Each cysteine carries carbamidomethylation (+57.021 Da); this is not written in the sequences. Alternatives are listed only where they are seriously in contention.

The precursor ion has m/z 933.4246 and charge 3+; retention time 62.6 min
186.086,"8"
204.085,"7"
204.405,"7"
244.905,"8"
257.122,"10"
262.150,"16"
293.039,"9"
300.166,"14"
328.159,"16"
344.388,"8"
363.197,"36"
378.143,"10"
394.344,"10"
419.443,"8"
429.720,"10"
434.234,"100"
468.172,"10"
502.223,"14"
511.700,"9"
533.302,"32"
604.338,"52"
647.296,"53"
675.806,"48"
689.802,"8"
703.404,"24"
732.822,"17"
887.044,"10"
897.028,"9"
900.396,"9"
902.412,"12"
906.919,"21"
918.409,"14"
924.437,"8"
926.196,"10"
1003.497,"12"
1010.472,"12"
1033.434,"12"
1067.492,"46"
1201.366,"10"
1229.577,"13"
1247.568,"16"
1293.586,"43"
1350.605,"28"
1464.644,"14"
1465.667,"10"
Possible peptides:
- GAGAASSTDSLDTLSNGPEGCM[+15.9949]VAVATSR, probability 0.99
Modifications: oxidation on M22; Elemental formula: C110H184N34O47S2; Theoretical neutral mass: 2797.2495 Da; Precursor mass error: +0.9 ppm; Share of listed intensity explained: 76%; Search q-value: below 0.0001; Protein match: Neurofilament heavy polypeptide (NEFH, P12036); Protein positions: 67-95; Precursor neutral mass: 2797.252 Da
Assignments:
262.150,y2
363.197,y3
434.234,y4
533.302,y5
604.338,y6
703.404,y7
1010.472,y9
1067.492,y10
1293.586,y12
647.296,y12²⁺
1350.605,y13
675.806,y13²⁺
1464.644,y14
732.822,y14²⁺
186.086,b3
257.122,b4
328.159,b5
502.223,b7
918.409,b11
1033.434,b12
1247.568,b14
1003.497,y10-CH4SO
900.396,b11-H2O
300.166,a5

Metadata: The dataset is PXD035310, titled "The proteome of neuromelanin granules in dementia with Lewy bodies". Sample origin: Homo sapiens. Digestion protease: trypsin. The measurements used Orbitrap Fusion Lumos as the mass spectrometer and HCD for fragmentation.